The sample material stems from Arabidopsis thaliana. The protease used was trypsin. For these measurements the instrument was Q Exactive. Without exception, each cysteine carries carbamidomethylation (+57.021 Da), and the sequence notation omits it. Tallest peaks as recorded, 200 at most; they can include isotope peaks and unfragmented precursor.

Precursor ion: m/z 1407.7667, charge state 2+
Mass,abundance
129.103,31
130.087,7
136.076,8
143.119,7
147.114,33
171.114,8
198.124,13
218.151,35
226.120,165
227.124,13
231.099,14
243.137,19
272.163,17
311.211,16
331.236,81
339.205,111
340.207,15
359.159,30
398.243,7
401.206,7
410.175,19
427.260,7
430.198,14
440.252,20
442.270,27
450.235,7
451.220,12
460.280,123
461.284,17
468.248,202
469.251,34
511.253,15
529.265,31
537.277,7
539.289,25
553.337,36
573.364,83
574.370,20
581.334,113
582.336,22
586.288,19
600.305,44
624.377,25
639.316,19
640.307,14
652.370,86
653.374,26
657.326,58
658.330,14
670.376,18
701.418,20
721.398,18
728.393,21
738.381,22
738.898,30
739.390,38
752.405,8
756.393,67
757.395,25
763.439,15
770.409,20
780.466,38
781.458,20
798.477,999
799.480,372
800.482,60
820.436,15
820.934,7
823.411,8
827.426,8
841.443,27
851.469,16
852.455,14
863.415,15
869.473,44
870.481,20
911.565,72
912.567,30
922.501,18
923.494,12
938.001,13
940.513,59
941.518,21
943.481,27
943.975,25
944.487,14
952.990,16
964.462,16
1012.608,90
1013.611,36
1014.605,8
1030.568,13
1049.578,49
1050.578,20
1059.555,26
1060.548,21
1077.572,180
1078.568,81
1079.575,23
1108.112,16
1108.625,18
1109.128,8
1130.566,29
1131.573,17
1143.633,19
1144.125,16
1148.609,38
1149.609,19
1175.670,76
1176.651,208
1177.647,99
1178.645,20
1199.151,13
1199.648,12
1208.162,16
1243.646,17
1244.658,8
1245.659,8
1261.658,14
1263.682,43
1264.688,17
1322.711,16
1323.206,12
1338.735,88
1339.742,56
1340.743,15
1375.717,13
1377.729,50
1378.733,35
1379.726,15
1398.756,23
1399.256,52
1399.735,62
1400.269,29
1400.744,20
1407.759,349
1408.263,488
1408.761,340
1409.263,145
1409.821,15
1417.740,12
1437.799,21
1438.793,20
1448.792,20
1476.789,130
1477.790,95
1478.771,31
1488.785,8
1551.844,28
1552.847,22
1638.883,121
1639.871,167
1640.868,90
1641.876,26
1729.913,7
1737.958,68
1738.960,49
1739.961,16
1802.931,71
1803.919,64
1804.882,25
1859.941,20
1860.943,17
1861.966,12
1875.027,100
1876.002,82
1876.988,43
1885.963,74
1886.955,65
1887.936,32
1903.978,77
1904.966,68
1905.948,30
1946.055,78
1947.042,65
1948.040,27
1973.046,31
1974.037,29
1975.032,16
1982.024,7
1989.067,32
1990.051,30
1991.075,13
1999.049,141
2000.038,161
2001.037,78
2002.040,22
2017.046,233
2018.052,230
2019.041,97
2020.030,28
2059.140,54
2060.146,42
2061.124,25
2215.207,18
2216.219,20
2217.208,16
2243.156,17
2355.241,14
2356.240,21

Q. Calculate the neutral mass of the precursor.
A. The value is 2813.519 Da, the product of (m/z − 1.00728) and 2.

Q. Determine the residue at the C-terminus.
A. Lysine (K).

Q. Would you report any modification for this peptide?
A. No modifications to list.

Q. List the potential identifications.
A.
  AVTEQAGVLAHVSNVYYTIPQIELAK: 0.99

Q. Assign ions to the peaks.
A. 147.11 y1, 218.15 y2, 331.24 y3, 460.28 y4, 573.36 y5, 701.42 y6, 798.48 y7, 911.57 y8, 1012.61 y9, 1175.67 y10, 1338.74 y11, 1437.80 y12, 1551.84 y13, 1638.88 y14, 1737.96 y15, 1875.03 y16, 938.00 y16 2+, 1946.06 y17, 2059.14 y18, 2215.21 y20, 1108.11 y20 2+, 1143.63 y21 2+, 1322.71 y24 2+, 171.11 b2, 272.16 b3, 401.21 b4, 529.27 b5, 600.31 b6, 657.33 b7, 756.39 b8, 869.47 b9, 940.51 b10, 1077.57 b11, 1176.65 b12, 1263.68 b13, 1377.73 b14, 1476.79 b15, 738.90 b15 2+, 1639.87 b16, 820.44 b16 2+, 1802.93 b17, 1903.98 b18, 2017.05 b19, 2355.24 b22, 129.10 y1-H2O, 130.09 y1-NH3, 442.27 y4-H2O, 780.47 y7-H2O, 781.46 y7-NH3, 1199.15 y22-NH3 2+, 511.25 b5-H2O, 639.32 b7-H2O, 640.31 b7-NH3, 738.38 b8-H2O, 851.47 b9-H2O, 852.46 b9-NH3, 922.50 b10-H2O, 1059.56 b11-H2O, 1245.66 b13-H2O, 1885.96 b18-H2O, 943.48 b18-H2O 2+, 1999.05 b19-H2O, 143.12 a2, 728.39 a8, 1049.58 a11, 1448.79 a15, 1989.07 a19, 1398.76 p-H2O 2+, 1399.26 p-NH3 2+, 1407.76 p 2+, 198.12 int(PQ-CO), 226.12 int(PQ), 231.10 int(TE), 243.14 int(IE), 339.21 int(IPQ), 359.16 int(TEQ), 427.26 int(IELA), 430.20 int(TEQA), 440.25 int(TIPQ), 468.25 int(PQIE), 581.33 int(PQIEL), 652.37 int(PQIELA), 136.08 imm(Y), 227.12 int(PQ) isotope, 340.21 int(IPQ) isotope, 461.28 y4 isotope, 469.25 int(PQIE) isotope, 574.37 y5 isotope, 582.34 int(PQIEL) isotope, 653.37 int(PQIELA) isotope, 658.33 b7 isotope, 757.40 b8 isotope, 799.48 y7 isotope, 800.48 y7 2nd isotope, 820.93 b16 2+ isotope, 870.48 b9 isotope, 912.57 y8 isotope, 941.52 b10 isotope, 943.98 b18-H2O 2+ isotope, 1013.61 y9 isotope, 1050.58 a11 isotope, 1078.57 b11 isotope, 1079.58 b11 2nd isotope, 1144.13 y21 2+ isotope, 1177.65 b12 isotope, 1178.65 b12 2nd isotope, 1199.65 y22-NH3 2+ isotope, 1264.69 b13 isotope, 1323.21 y24 2+ isotope, 1339.74 y11 isotope, 1340.74 y11 2nd isotope, 1378.73 b14 isotope, 1379.73 b14 2nd isotope, 1408.26 p 2+ isotope, 1408.76 p 2+ 2nd isotope, 1409.26 p 2+ 3rd isotope, 1438.79 y12 isotope, 1477.79 b15 isotope, 1552.85 y13 isotope, 1640.87 b16 isotope, 1641.88 b16 2nd isotope, 1738.96 y15 isotope, 1739.96 y15 2nd isotope, 1886.96 b18-H2O isotope, 1904.97 b18 isotope, 1947.04 y17 isotope, 1948.04 y17 2nd isotope, 2000.04 b19-H2O isotope, 2001.04 b19-H2O 2nd isotope, 2002.04 b19-H2O 3rd isotope, 2018.05 b19 isotope, 2019.04 b19 2nd isotope, 2020.03 b19 3rd isotope, 2060.15 y18 isotope, 2216.22 y20 isotope, 2217.21 y20 2nd isotope, 2356.24 b22 isotope